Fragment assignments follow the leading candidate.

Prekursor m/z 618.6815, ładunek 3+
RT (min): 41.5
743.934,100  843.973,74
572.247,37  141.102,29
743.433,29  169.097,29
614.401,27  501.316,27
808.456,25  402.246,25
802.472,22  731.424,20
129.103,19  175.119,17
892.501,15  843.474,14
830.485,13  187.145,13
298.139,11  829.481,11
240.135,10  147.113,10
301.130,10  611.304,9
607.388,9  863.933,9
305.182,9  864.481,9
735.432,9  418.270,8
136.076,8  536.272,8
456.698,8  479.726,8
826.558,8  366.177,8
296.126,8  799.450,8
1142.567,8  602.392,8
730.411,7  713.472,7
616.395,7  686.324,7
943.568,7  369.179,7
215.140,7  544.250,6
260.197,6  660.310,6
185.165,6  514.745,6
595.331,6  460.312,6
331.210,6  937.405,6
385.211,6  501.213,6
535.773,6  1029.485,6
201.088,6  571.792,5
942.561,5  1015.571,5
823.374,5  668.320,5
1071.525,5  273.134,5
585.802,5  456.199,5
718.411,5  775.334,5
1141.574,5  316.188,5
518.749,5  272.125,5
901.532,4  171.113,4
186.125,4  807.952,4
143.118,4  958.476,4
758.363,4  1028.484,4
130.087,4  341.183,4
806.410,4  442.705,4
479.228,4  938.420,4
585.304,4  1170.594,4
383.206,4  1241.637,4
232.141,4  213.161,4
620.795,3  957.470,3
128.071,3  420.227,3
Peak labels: 175.119 [y(1)] | 232.141 [y(2)] | 331.210 [y(3)] | 402.246 [y(4)] | 501.316 [y(5)] | 614.401 [y(6)] | 713.472 [y(7)] | 826.558 [y(8)] | 743.433 [y(13)^2+] | 807.952 [y(14)^2+] | 843.474 [y(15)^2+] | 169.097 [b(2)] | 240.135 [b(3)] | 369.179 [b(4)] | 1028.484 [b(9)] | 514.745 [b(9)^2+] | 1141.574 [b(10)] | 141.102 [a(2)] | 341.183 [a(4)] | 298.139 [int(PAE)] | 660.310 [int(PQRYD)] | 136.076 [Y immonium]
Putative IDs:
#1 APAEPQRYDLVLVAVGR (99%)
PTMs: none; Explained intensity: 28%; Precursor neutral mass: 1853.023 Da; Order not fixed by the main ion series: A1-P2, P5-D9

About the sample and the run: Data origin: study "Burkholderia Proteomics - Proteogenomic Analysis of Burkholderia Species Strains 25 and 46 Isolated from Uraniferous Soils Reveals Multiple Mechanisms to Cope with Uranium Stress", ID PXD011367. The sample originates from Burkholderia sp. H5.7(2011). Proteins were cut into peptides with trypsin. Instrument | Q Exactive.